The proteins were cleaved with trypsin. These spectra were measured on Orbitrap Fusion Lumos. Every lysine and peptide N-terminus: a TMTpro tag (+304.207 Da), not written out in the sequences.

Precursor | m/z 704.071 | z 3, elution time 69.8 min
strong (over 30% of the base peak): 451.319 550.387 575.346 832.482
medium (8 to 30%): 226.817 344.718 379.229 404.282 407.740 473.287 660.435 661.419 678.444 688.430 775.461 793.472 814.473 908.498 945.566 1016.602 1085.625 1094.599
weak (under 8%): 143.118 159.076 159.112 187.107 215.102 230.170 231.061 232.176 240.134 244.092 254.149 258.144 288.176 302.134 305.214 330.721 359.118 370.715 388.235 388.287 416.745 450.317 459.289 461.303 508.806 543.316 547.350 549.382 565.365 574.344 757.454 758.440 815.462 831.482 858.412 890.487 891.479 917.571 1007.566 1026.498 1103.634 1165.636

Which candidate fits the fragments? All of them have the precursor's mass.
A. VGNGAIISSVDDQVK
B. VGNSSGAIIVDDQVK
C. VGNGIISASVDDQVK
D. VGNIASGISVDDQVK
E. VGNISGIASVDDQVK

E fits best. Matched b and y ions: 12 for A, 10 for B, 14 for C, 13 for D and 17 for E.

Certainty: secure, 99%
What each peak is: 159.08 internal AS | 159.11 internal SV-CO | 187.11 internal SV | 215.10 internal VD | 231.06 internal DD | 240.13 internal ISG-H2O | 244.09 internal DQ | 258.14 internal ISG | 302.13 internal SVD | 305.21 tag ion | 359.12 internal DDQ | 388.24 y_4-H2O(2+) | 404.28 b_1 | 451.32 y_1 | 461.30 b_2 | 547.35 a_3 | 550.39 y_2 | 575.35 b_3 | 660.44 y_3-H2O | 661.42 y_3-NH3 | 678.44 y_3 | 688.43 b_4 | 757.45 b_5-H2O | 758.44 b_5-NH3 | 775.46 b_5 | 793.47 y_4 | 814.47 b_6-H2O | 815.46 b_6-NH3 | 832.48 b_6 | 890.49 y_5-H2O | 891.48 y_5-NH3 | 908.50 y_5 | 917.57 a_7 | 945.57 b_7 | 1007.57 y_6 | 1016.60 b_8 | 1085.63 b_9-H2O | 1094.60 y_7 | 1103.63 b_9 | 1165.64 y_8